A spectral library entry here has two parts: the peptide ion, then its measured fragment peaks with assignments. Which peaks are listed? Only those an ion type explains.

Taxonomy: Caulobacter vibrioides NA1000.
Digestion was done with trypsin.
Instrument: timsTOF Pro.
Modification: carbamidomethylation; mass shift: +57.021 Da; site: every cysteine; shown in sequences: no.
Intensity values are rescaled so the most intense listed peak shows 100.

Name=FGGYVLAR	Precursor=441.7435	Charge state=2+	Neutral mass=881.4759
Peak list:
229.133	3 = y2-NH3
246.152	2 = y2
262.116	8 = b3
359.241	9 = y3
397.189	2 = a4
425.175	3 = b4
458.310	19 = y4
621.377	3 = y5
661.376	4 = y6-NH3
678.392	53 = y6
735.413	100 = y7
END
P(correct): 99%

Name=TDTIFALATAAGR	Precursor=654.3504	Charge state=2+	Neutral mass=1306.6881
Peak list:
300.113	16 = b3-H2O
318.126	34 = b3
362.207	5 = internal TIF
374.209	6 = y4
413.201	28 = b4-H2O
475.261	29 = y5
546.298	75 = y6
550.283	10 = a5
560.266	8 = b5-H2O
578.285	12 = b5
631.305	12 = b6-H2O
642.349	4 = y7-NH3
649.321	8 = b6
659.382	67 = y7
730.419	100 = y8
762.393	4 = b7
877.489	93 = y9
990.576	25 = y10
1091.639	8 = y11
END
P(correct): 99%